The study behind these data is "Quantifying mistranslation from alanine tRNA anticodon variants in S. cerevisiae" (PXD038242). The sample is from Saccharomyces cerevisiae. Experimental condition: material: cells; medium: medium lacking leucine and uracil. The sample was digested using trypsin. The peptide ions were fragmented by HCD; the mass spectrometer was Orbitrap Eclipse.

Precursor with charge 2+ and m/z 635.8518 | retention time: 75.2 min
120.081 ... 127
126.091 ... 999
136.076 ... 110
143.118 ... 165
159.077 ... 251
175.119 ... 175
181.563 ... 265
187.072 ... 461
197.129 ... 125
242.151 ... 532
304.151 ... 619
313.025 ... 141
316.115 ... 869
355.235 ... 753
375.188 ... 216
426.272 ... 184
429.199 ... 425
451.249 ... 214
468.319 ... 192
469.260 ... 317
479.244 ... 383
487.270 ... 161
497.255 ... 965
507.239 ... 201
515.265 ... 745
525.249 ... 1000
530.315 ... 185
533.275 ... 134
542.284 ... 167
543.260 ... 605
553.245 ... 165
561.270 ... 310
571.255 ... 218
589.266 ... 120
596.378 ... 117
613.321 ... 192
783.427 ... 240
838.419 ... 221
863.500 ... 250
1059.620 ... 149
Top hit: DAEILAK[+42.0106]IAK[+42.0106]D 0.90
Chemical formula: C56H95N13O20 | Matched intensity: 42% | Backbone bonds with an ion: 8 of 10 | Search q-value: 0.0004 | Species: Saccharomyces cerevisiae
Peak annotations: 126.091 immonium K(ac)-NH3, 316.115 b3, 355.235 internal LAK[+42.0106], 304.151 y2, 187.072 b2, 429.199 b4, 159.077 a2, 783.427 b7, 375.188 y3, 468.319 internal ILAK[+42.0106], 613.321 b6, 426.272 internal AK[+42.0106]IA, 542.284 b5, 143.118 immonium K(ac)